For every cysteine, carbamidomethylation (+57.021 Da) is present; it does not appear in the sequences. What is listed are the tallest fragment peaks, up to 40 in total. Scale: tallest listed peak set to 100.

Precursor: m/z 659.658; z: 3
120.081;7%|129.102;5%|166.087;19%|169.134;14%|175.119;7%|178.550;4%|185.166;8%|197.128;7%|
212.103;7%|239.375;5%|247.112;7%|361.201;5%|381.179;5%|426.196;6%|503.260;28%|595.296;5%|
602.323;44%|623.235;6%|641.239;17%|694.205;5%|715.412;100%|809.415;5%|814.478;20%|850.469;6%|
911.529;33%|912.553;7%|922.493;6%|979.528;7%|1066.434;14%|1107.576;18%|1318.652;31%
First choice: VM[Oxidation]FCSPVDNPVLVAQER (prob. 0.99)
PTMs: oxidation on M2
Formula: C85H137N23O27S2
Calculated mass: 1975.9496 Da
Measured neutral mass: 1975.952 Da
Order not shown by the fragments: V1-M2, F3-S5, P6-N9, A14-E16
Peaks accounted for:
| m/z | ion |
|---|---|
| 175.119 | y1 |
| 503.260 | y4 |
| 602.323 | y5 |
| 715.412 | y6 |
| 814.478 | y7 |
| 911.529 | y8 |
| 247.112 | b2 |
| 641.239 | b5 |
| 1066.434 | b9 |
| 623.235 | b5-H2O |
| 169.134 | PV-CO internal |
| 197.128 | PV internal |
| 212.103 | NP internal |
| 426.196 | PVDN internal |
| 120.081 | immonium F |

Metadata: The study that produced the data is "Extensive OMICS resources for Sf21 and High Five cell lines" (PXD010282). The study covers Spodoptera frugiperda and Trichoplusia ni. Experimental condition: strain: High Five; material: cells; extract: tryptic peptides, high pH reversed-phase prefractionated; method: MaxQuant Andromeda peak list, HCD FTMS. Digestion of the proteins employed trypsin. Charge deconvolution was applied to those fragments whose charge was readable.